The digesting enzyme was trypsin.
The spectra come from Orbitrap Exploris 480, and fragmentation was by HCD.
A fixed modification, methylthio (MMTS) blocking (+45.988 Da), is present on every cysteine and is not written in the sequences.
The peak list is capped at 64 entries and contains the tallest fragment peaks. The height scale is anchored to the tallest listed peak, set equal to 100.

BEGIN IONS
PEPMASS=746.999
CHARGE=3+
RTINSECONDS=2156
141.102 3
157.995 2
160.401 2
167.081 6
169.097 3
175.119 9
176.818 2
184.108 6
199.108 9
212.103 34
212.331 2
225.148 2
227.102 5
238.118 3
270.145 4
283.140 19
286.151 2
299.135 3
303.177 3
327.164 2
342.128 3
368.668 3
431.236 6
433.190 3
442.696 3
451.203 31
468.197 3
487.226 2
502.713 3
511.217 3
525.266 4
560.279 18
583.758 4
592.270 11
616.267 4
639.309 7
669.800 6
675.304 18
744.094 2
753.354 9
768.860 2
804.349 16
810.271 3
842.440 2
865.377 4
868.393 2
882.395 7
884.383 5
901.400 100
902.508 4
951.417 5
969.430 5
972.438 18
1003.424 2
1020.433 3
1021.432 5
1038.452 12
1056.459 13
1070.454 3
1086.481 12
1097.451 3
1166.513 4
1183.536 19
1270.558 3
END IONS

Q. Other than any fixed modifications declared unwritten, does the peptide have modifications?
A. No, none to report.

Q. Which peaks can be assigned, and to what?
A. 901.400 is y7 | 212.103 is internal PN | 451.203 is y7++ | 283.140 is internal PNA | 1183.536 is y10 | 560.279 is y4 | 675.304 is y5 | 972.438 is y8 | 804.349 is y6 | 1056.459 is b11 | 1038.452 is b11-H2O | 1086.481 is y9 | 592.270 is y10++ | 753.354 is b8 | 199.108 is b2 | 175.119 is y1 | 882.395 is b9 | 639.309 is b7 | 184.108 is internal PN-CO | 431.236 is y3 | 227.102 is internal PE | 951.417 is b10-H2O | 969.430 is b10 | 1166.513 is y10-NH3 | 583.758 is y10-NH3++ | 525.266 is b6 | 270.145 is b3 | 865.377 is b9-NH3 | 169.097 is internal PA | 303.177 is y2 | 342.128 is internal PED | 1270.558 is y11 | 299.135 is internal SPN | 141.102 is internal PA-CO | 286.151 is y2-NH3 | 327.164 is b4

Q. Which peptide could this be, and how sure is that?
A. TPAGPTNNESSPNAPEDEQQR (99%)

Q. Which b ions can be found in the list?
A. b2, b3, b4, b6, b7, b8, b9, b10 and b11.

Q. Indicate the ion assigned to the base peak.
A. That's y7 at m/z 901.400, in other words the last 7 residues (PEDEQQR), charge 1+.